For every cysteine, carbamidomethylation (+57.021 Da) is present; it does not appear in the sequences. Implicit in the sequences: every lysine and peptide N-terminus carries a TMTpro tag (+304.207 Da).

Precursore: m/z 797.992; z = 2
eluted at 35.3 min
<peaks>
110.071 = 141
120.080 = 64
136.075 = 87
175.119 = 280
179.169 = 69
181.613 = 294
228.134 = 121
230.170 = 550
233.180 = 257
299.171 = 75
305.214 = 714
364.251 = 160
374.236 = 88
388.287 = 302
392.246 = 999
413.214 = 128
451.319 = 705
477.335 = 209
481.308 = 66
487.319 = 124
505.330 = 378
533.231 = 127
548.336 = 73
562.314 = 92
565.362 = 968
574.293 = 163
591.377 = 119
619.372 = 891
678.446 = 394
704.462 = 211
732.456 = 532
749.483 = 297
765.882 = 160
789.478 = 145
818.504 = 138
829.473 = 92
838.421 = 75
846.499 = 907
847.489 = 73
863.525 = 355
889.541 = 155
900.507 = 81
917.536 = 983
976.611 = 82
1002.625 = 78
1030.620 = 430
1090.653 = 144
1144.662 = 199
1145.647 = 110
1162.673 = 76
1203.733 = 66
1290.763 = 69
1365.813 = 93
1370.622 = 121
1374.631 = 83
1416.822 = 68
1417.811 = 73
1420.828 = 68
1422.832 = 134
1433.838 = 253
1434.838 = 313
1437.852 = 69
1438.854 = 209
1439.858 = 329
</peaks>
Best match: SLGAVNLQGK
Probability correct: 0.95
Chemical formula: C58[13C]14H125N15[15N]4O20
Share of listed intensity explained: 48%
Backbone bonds with an ion: 5 of 9
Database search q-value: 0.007
Protein's organism: Homo sapiens
Order taken from the database: G3-V5, L7-G9
Peak identities: [(228.134, "GAV internal"), (299.171, "LQG internal"), (305.214, "tag ion"), (364.251, "a1"), (392.246, "b1"), (413.214, "NLQG internal"), (451.319, "y1"), (477.335, "a2"), (487.319, "b2-H2O"), (505.330, "b2"), (619.372, "y3-NH3"), (704.462, "a5"), (732.456, "b5"), (749.483, "y4"), (789.478, "precursor-NH3^2+"), (818.504, "a6"), (829.473, "b6-NH3"), (846.499, "b6"), (863.525, "y5"), (1090.653, "y8"), (1144.662, "b9"), (1203.733, "y9")]

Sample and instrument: The specimen is from Homo sapiens. The sample: material: Merkel cell carcinoma cells. Digested with trypsin. Instrument: Orbitrap Eclipse, HCD.